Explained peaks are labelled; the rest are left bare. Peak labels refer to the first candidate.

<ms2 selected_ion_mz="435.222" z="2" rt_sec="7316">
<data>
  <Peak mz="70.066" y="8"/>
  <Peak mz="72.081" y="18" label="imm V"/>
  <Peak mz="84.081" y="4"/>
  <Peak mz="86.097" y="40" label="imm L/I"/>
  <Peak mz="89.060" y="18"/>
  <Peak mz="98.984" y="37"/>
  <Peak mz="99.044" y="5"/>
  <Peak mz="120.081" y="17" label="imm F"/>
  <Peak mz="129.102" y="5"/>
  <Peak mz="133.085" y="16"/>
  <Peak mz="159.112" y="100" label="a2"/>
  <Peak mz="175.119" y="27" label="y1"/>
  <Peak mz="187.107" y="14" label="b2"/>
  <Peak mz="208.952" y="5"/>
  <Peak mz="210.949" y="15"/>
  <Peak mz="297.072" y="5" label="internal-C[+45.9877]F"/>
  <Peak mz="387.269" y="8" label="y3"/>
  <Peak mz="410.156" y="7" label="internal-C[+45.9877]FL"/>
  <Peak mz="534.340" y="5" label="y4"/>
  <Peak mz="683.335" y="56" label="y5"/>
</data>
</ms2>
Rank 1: SVC[+45.9877]FLVR [0.99]
Molecular formula: C38H64N10O9S2
Calculated monoisotopic mass: 868.4299 Da
Cleavages seen: 4 of 6
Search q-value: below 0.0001
From protein: 6-phosphogluconolactonase 4 (SOL4, P53315)
Protein's organism: Saccharomyces cerevisiae
Measured neutral mass: 868.429 Da
Order taken from the database: S1-V2, L5-V6

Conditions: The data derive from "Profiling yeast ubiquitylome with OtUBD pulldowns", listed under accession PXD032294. Species: Saccharomyces cerevisiae. Sample details: material: whole cell lysate, affinity pulldown eluate; medium: YPD; time: mid-exponential phase. Protein cleavage by trypsin. Instrument | Q Exactive.